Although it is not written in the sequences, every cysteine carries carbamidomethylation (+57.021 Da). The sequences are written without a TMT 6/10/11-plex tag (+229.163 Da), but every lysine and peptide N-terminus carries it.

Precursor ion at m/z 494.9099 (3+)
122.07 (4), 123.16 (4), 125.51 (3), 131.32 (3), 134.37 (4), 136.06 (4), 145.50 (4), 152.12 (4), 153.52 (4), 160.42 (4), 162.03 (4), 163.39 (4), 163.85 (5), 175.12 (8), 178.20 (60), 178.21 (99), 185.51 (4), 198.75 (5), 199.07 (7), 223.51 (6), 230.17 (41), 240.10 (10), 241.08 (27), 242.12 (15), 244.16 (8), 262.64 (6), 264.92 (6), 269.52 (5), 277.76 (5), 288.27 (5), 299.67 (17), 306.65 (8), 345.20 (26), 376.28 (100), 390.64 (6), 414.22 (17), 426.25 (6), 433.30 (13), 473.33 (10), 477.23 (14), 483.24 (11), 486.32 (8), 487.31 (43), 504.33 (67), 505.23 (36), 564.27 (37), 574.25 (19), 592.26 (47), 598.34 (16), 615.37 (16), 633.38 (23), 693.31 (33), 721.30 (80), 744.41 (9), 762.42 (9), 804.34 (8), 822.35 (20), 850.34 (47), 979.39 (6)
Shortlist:
1. DCSEEEQK | confident
Modifications: only the fixed ones | Precursor mass error: +0.3 ppm | Intensity explained: 62% | Bonds covered: 7 of 7 | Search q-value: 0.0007 | Protein: Ubiquitin carboxyl-terminal hydrolase MINDY-3 (Mindy3, Q9CV28) | Residues: 76-83 | Species: Mus musculus | Observed mass: 1481.708 Da
Identified fragments:
230.17,tag ion
244.16,y2-NH3^2+
345.20,b1
376.28,y1
477.23,a2
486.32,y2-H2O
487.31,y2-NH3
504.33,y2
505.23,b2
564.27,a3
574.25,b3-H2O
592.26,b3
615.37,y3-H2O
633.38,y3
693.31,a4
721.30,b4
744.41,y4-H2O
762.42,y4
822.35,a5
850.34,b5
979.39,b6

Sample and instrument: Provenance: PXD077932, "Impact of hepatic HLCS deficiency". The biological source of the sample is Mus musculus. Conditions of this sample: run type: fraction series; material: liver; genotype: Hlcs floxed; time: 24 h fasted; tmt mix: eGFP-injected control and iCre-injected Hlcs liver knockout; fraction: 15. Peptides were generated by digestion with trypsin. The peptide ions were fragmented by HCD; the mass spectrometer was Orbitrap Fusion Lumos.